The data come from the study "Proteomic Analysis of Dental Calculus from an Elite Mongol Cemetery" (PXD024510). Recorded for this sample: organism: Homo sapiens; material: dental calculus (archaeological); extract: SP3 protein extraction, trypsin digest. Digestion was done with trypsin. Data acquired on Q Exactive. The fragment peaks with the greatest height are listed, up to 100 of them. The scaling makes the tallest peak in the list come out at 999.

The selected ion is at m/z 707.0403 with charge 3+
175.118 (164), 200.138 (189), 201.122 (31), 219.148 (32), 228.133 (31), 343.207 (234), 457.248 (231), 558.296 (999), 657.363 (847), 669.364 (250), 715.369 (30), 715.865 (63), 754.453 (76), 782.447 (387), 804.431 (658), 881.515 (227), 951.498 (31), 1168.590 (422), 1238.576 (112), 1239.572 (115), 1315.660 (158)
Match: IGDRVQIVGDDFFVTNPAR (90%)
Formula: C94H147N27O29
Theoretical neutral mass: 2118.0858 Da
Error: +6.3 ppm
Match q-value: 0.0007
Measured neutral mass: 2118.099 Da
Order not fixed by the main ion series: I1-Q6, G9-D11, P17-A18
Marked peaks: {"y1": 175.118, "internal VQ-CO": 200.138, "internal VT": 201.122, "internal VQ": 228.133, "y3": 343.207, "y4": 457.248, "y5": 558.296, "y6": 657.363, "b6": 669.364, "a7": 754.453, "b7": 782.447, "y7": 804.431, "b8": 881.515, "y8": 951.498, "b11": 1168.590, "y11": 1238.576, "y11 M+1": 1239.572, "b12": 1315.660}